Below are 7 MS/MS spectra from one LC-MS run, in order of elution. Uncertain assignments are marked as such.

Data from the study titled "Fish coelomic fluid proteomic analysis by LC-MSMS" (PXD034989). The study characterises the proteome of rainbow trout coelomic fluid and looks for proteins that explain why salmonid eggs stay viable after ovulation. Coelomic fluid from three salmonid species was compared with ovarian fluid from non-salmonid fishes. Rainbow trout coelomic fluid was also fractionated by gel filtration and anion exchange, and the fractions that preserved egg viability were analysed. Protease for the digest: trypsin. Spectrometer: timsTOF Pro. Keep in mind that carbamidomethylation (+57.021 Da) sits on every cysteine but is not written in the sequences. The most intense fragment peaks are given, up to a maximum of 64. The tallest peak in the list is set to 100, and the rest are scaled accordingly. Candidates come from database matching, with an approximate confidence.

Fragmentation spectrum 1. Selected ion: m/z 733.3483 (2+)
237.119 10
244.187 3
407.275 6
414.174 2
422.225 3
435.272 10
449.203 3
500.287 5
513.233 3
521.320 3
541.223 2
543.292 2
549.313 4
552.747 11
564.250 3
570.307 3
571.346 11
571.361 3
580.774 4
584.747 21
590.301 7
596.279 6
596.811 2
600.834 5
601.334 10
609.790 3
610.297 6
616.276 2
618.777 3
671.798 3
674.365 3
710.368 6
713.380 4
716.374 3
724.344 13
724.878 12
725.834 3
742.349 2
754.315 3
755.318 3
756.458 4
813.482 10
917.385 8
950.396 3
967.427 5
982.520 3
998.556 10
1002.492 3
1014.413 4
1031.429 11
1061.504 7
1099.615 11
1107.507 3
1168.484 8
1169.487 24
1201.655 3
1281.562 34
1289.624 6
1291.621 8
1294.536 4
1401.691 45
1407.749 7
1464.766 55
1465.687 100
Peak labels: 754.315 y6, 917.385 y7, 1031.429 y8, 1168.484 y9, 584.747 y9²⁺, 1281.562 y10, 435.272 b4, 549.313 b5, 967.427 y8-CH4SO, 552.747 y9-CH4SO²⁺, 407.275 a4, 521.320 a5, 724.344 prec-H2O²⁺, 1465.687 prec
Proposed peptide: AIIHNYSQM[Oxidation]NMK
Assignment confidence: fair, 65%
Lower-ranked matches: AIIHNYSQMNM[Oxidation]K, speculative, 25%
Localization is not certain.

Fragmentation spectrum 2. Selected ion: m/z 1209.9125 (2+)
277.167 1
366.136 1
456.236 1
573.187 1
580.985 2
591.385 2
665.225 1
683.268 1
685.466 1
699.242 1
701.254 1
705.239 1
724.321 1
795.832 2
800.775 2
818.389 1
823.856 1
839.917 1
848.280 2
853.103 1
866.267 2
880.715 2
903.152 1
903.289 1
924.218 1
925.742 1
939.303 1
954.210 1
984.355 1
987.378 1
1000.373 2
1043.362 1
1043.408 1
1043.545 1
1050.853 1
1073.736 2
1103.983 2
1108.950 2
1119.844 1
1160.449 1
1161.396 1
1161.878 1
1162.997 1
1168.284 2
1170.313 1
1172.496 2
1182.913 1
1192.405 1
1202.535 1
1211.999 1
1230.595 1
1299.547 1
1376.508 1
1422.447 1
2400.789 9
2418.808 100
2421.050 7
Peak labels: 683.268 y5, 1000.373 y7, 1376.508 y10, 2418.808 prec
Proposed peptide: SSCSECTSGSSECMWCSNM[Oxidation]R
Assignment confidence: tentative, 50%
Lower-ranked matches: SSCSECTSGSSECM[Oxidation]WCSNMR, speculative, 10%; something else, tentative, 40%
Localization is not certain.

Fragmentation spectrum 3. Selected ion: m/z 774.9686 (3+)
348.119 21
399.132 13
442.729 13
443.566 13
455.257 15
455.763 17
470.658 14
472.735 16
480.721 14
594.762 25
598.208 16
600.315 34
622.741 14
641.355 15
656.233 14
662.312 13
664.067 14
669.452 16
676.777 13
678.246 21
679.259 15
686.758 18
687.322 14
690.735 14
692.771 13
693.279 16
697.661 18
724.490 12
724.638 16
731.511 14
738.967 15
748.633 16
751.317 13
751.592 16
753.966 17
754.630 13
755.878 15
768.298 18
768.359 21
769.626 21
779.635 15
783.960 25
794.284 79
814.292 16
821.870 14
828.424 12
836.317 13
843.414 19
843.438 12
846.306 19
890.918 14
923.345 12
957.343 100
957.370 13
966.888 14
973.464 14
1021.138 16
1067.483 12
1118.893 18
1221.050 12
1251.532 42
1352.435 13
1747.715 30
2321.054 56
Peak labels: 679.259 y5, 794.284 y6, 957.343 y7, 843.414 b8, 470.658 y7-NH3²⁺
Proposed peptide: KPMVGVCAEM[Oxidation]CSYDCDCPK
Assignment confidence: tentative, 55%
Lower-ranked matches: something else, tentative, 45%

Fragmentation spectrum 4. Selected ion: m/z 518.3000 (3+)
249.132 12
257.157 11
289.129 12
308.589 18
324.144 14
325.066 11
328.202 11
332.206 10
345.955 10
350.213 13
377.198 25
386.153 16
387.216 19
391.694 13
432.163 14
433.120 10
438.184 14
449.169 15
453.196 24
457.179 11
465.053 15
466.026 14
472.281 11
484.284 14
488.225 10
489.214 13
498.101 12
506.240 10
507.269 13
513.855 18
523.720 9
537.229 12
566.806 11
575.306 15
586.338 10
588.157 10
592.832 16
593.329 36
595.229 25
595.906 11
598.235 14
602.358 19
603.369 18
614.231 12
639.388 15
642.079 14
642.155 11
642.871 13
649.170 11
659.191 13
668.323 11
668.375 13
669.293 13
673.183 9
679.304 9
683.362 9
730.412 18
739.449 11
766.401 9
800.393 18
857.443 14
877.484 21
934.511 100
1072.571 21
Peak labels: 602.358 y5, 730.412 y6, 877.484 y7, 934.511 y8, 592.832 y10²⁺, 257.157 y2-NH3, 484.284 y4-NH3, 739.449 y13-H2O²⁺
Proposed peptide: GVIVLHGFQTVQVR
Assignment confidence: good, 90%

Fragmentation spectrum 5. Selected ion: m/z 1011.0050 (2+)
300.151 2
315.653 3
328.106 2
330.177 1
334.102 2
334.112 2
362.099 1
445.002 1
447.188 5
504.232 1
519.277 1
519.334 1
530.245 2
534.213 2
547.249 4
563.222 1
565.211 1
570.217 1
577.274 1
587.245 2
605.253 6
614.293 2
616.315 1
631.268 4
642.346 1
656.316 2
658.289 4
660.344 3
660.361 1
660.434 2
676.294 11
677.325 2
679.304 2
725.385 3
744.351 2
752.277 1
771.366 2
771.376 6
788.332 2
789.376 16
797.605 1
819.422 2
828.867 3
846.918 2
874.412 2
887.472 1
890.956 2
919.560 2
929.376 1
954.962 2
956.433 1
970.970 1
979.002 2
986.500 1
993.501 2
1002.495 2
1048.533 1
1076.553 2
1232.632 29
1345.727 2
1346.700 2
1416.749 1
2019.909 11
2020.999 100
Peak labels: 519.277 y5, 1048.533 y10, 1232.632 y12, 1345.727 y13, 1416.749 y14, 300.151 b3, 447.188 b4, 534.213 b5, 605.253 b6, 676.294 b7, 789.376 b8, 587.245 b6-H2O, 658.289 b7-H2O, 771.366 b8-H2O, 979.002 prec-CH4SO²⁺, 1002.495 prec-NH3²⁺, 2020.999 prec, 334.102 internal EGM[Oxidation]
Proposed peptide: LEGM[Oxidation]SAALPSSLDTLEAATK
Assignment confidence: good, 90%

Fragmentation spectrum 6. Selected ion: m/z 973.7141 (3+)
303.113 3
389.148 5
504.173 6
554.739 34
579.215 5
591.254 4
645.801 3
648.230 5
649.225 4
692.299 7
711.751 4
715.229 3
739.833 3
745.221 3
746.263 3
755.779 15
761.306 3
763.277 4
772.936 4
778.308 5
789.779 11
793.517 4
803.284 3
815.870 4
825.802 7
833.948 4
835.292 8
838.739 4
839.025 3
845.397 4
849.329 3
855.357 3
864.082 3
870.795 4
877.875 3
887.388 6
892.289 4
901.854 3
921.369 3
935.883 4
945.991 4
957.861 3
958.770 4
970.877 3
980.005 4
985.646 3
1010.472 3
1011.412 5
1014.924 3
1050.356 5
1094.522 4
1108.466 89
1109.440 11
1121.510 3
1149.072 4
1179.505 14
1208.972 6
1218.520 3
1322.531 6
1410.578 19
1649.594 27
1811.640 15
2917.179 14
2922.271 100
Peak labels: 579.215 y4, 692.299 y5, 1011.412 y8, 1108.466 y9, 554.739 y9²⁺, 1179.505 y10, 1410.578 y12, 855.357 y15²⁺, 1322.531 y24²⁺, 389.148 b3, 504.173 b4, 648.230 b6, 892.289 b8, 1050.356 b10, 1811.640 b17
Proposed peptide: DCLDGSDEASCIDACAAPGDFLCEDR
Assignment confidence: firm, 99%

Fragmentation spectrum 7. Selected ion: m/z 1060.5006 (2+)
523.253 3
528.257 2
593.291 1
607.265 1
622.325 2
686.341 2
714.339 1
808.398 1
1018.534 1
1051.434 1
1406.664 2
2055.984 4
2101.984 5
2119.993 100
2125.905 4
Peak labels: 523.253 y4, 622.325 y5, 808.398 y6, 1018.534 y8, 1406.664 y12, 528.257 b4, 714.339 b5, 686.341 a5, 2119.993 prec
Proposed peptide: LPMWWDGSEPLWVTM[Oxidation]QK
Assignment confidence: fair, 70%
Lower-ranked matches: LPMWWDGSEPIWVTM[Oxidation]QK, speculative, 20%
I/L variants: identical fragment masses.